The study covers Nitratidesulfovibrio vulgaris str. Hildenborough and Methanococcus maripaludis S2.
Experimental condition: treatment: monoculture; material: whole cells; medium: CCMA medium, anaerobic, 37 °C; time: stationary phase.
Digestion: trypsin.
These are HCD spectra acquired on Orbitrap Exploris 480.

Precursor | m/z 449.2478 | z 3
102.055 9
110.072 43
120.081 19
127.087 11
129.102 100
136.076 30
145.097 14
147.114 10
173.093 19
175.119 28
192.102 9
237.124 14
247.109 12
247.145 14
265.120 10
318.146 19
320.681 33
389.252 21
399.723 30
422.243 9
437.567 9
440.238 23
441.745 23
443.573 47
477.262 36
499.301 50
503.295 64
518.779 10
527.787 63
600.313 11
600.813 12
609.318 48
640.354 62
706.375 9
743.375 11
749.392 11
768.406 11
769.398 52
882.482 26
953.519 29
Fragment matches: [(175.119, "y1 +R"), (389.252, "y3 +TI"), (503.295, "y4 +N"), (640.354, "y5 +H"), (320.681, "y5++"), (769.398, "y6 +E"), (882.482, "y7 +L"), (441.745, "y7++"), (953.519, "y8 +A"), (477.262, "y8++"), (527.787, "y9++ +T"), (609.318, "y10++ +Y"), (706.375, "b6"), (518.779, "y9-H2O++"), (600.313, "y10-H2O++"), (443.573, "precursor-NH3+++"), (145.097, "TA-CO internal"), (173.093, "TA internal"), (237.124, "YT-CO internal"), (247.109, "YT-H2O internal"), (265.120, "YT internal"), (102.055, "Imm-E"), (110.072, "Imm-H"), (136.076, "Imm-Y"), (600.813, "y10-H2O++ iso1")]
Candidates:
- KYTALEHNTIR (99%)
Mods: none
Formula: C59H96N18O18
Error: +4.9 ppm
Explained intensity: 68%
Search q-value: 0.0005
From protein: Aspartate-semialdehyde dehydrogenase (asd, Q6LXG0)
Species: Methanococcus maripaludis
Measured neutral mass: 1344.722 Da
Peptide ends: one end was not made by the enzyme
Residues whose order the peaks leave open: T9-I10